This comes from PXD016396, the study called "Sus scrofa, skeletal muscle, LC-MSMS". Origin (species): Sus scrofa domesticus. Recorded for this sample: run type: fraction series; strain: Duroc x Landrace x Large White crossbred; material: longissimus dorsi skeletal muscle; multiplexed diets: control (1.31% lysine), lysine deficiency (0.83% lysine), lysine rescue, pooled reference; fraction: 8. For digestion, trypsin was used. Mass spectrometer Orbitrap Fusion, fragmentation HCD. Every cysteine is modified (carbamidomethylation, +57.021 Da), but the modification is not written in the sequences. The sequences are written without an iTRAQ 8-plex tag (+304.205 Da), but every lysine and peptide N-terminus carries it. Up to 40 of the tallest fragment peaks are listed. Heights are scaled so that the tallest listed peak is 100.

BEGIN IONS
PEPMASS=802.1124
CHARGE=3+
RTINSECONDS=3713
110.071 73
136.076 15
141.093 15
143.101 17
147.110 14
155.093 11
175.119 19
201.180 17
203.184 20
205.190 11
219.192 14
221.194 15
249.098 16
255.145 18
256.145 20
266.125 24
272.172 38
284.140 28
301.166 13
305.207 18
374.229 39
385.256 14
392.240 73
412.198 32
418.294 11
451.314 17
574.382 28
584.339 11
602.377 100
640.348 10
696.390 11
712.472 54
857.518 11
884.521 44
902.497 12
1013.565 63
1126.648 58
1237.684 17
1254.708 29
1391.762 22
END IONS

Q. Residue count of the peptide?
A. 18 residues long.

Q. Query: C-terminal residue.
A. It is arginine (R).

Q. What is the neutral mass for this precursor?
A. 2403.315 Da = 3 × (m/z − 1.00728).

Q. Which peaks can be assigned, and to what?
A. 175.119 is y1 +R; 272.172 is y2 +P; 385.256 is y3 +I; 712.472 is y6 +TLI; 884.521 is y8 +GD; 1126.648 is y10 +LE; 1254.708 is y11 +Q; 392.240 is b1 +S; 602.377 is b3 +PL; 1013.565 is b6 +PWQ; 1391.762 is b9 +HQL; 696.390 is b9^2; 255.145 is y2-NH3; 1237.684 is y11-NH3; 574.382 is a3; 256.145 is int(PW-CO); 266.125 is int(QH); 284.140 is int(PW); 412.198 is int(PWQ); 110.071 is imm. H

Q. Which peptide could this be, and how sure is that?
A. SPLPWQHQLEGDTLIIPR
Confidence: 99%
Not ruled out: none

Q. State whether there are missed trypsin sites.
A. Zero missed sites.

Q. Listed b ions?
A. b1, b3, b6 and b9.